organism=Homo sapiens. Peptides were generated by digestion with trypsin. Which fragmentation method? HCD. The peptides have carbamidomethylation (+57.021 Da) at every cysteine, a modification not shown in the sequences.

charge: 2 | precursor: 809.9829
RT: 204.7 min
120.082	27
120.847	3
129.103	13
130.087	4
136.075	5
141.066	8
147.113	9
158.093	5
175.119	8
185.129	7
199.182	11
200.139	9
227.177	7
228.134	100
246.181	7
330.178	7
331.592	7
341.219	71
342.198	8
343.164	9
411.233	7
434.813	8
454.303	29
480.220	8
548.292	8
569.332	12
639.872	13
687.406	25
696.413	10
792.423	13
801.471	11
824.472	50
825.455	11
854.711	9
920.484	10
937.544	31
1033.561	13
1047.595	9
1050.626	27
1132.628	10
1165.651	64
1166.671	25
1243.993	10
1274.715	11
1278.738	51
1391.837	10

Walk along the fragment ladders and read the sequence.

Precursor (2+) at m/z 809.9829: neutral mass 1617.951 Da.

Take water plus a proton (19.018) as the start and read the y series from the C-terminus:
y1 147.113: +128.095 = K
y2 246.181: +99.068 = V
y? 687.406: +441.225 = unidentified residues
y? 824.472: +137.066 = H
y? 937.544: +113.072 = L/I
y? 1050.626: +113.082 = L/I
y? 1165.651: +115.025 = D
y? 1278.738: +113.087 = L/I
y? 1391.837: +113.099 = L/I
Subtracting the last y ion from MH+: 227.12 = a gap consistent with A + R, or L/I + N, or Q + V

Start at 1.007 (a proton) and follow the b series from the N-terminus:
b2 228.134: +227.127 = a gap consistent with A + R, or L/I + N, or Q + V
b3 341.219: +113.085 = L/I
b4 454.303: +113.084 = L/I
b5 569.332: +115.029 = D
b? 1274.715: +705.383 = unidentified residues
Last b -> MH+ - H2O (whole peptide): 326.23 = unidentified residues

From b 1274.715, y 687.406 and the neutral mass: 342.16 = unidentified residues
From b 1274.715, y 246.181 and the neutral mass: 99.07 = V

That gives [227.127]LLDLLH[342.16]VVK; these steps do not settle the rest. L stands for leucine or isoleucine, which have the same mass.

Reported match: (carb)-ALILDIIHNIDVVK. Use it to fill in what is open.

- (carb)-AL: calculated 227.127, observed 227.127
- NID: calculated 342.154, observed 342.16
The whole peptide comes to 1617.945 Da, against 1617.951 measured.

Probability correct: 0.99
Marked peaks:
129.103  y1-18
130.087  y1-17
147.113  y1
199.182  int. LI-28
200.139  a2
227.177  int. LI
228.134  b2
246.181  y2
341.219  b3
343.164  int. NID
454.303  b4
480.220  int. HNID
569.332  b5
639.872  y11(2+)
687.406  y6
696.413  y12(2+)
801.471  parent-17(2+)
824.472  y7
937.544  y8
1050.626  y9
1165.651  y10
1274.715  b11
1278.738  y11
1391.837  y12